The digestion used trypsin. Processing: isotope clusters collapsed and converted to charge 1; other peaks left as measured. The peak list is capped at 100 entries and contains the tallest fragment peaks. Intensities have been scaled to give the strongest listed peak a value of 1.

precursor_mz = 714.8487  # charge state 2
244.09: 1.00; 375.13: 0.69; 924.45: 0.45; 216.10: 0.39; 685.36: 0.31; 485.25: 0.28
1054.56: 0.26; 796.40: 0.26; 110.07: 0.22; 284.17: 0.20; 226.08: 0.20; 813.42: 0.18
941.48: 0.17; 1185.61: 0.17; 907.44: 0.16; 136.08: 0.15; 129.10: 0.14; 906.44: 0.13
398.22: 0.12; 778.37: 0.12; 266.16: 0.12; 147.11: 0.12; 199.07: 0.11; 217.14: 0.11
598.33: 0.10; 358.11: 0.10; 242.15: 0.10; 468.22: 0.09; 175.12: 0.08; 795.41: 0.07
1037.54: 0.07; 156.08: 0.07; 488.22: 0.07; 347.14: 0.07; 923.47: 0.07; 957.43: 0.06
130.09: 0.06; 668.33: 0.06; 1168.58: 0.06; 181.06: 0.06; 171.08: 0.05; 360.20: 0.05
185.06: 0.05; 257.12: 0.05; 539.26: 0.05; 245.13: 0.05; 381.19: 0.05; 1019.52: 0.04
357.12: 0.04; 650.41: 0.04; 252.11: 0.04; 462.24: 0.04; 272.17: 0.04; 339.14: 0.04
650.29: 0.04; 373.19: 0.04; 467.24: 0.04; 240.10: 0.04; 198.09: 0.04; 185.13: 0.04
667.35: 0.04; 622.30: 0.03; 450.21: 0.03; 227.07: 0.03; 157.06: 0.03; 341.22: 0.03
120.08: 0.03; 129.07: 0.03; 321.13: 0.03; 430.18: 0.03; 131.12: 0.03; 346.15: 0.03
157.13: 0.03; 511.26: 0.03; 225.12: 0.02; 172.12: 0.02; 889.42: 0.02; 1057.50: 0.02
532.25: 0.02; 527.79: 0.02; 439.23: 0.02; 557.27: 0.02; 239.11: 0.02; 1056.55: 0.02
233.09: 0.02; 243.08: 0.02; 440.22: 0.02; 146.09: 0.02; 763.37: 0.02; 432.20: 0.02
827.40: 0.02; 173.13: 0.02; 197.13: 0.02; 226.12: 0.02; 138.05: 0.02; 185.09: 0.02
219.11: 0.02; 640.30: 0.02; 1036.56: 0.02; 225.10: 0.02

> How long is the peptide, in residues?
12 residues.

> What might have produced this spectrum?
NEMLQQSISNHK
Certainty: 99%
Close rivals: none close

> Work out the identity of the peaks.
* 244.09 = b2
* 375.13 = b3
* 924.45 = y8-NH3
* 216.10 = a2
* 685.36 = y6
* 485.25 = y4
* 1054.56 = y9
* 796.40 = y7-NH3
* 110.07 = imm(H)
* 284.17 = y2
* 226.08 = b2-H2O
* 813.42 = y7
* 941.48 = y8
* 1185.61 = y10
* 129.10 = y1-H2O
* 398.22 = y3
* 266.16 = y2-H2O
* 147.11 = y1
* 217.14 = ML-CO internal
* 598.33 = y5
* 358.11 = b3-NH3
* 242.15 = LQ internal
* 468.22 = y4-NH3
* 795.41 = y7-H2O
* 1037.54 = y9-NH3
* 488.22 = b4
* 347.14 = a3
* 923.47 = y8-H2O
* 130.09 = y1-NH3
* 668.33 = y6-NH3
* 1168.58 = y10-NH3
* 257.12 = QQ internal
* 245.13 = ML internal
* 381.19 = y3-NH3
* 252.11 = NH internal
* 462.24 = y8-H2O^2
* 339.14 = SNH internal
* 373.19 = MLQ internal
* 467.24 = y4-H2O
* 667.35 = y6-H2O
* 227.07 = b2-NH3
* 321.13 = SNH-H2O internal
* 527.79 = y9^2
* 1036.56 = y9-H2O

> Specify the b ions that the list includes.
b2, b3 and b4.